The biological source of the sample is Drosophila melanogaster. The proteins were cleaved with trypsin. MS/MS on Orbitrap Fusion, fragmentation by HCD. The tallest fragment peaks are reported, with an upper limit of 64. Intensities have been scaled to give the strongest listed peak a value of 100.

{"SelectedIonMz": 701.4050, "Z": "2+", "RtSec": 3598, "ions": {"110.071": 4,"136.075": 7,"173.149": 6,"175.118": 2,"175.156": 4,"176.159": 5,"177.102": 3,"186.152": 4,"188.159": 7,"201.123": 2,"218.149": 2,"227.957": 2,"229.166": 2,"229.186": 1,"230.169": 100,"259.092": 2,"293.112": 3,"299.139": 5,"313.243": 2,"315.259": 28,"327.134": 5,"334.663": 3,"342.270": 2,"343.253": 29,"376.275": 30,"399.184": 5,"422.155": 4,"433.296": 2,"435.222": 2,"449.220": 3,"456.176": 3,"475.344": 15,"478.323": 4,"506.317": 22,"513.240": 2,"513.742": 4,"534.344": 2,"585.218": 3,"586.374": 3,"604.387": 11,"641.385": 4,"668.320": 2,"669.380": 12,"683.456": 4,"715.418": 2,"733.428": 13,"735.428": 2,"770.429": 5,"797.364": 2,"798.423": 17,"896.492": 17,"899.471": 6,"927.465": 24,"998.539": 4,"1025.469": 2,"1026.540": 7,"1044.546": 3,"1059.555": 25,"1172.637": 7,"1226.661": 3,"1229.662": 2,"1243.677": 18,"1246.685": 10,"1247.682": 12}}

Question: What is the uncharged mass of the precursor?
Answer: The m/z less the proton mass (1.00728), all multiplied by 2, is 1400.795 Da.

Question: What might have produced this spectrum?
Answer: (+229.16)-IYYEEVK(+229.16)
Match confidence: 99%

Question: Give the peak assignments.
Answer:
136.075 Y immonium
230.169 tag ion
259.092 EE internal
293.112 YE internal
299.139 YY-CO internal
315.259 a(1)
327.134 YY internal
343.253 b(1)
376.275 y(1)
422.155 YEE internal
456.176 YYE internal
475.344 y(2)
478.323 a(2)
506.317 b(2)
585.218 YYEE internal
586.374 y(3)-H2O
604.387 y(3)
641.385 a(3)
669.380 b(3)
715.418 y(4)-H2O
733.428 y(4)
770.429 a(4)
798.423 b(4)
896.492 y(5)
899.471 a(5)
927.465 b(5)
998.539 a(6)
1026.540 b(6)
1059.555 y(6)

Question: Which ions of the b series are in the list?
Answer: b1, b2, b3, b4, b5 and b6.

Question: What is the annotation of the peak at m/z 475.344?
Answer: m/z 475.344 corresponds to y(2), i.e. the last 2 residues (VK), charge 1+.

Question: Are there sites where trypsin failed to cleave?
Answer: It has none.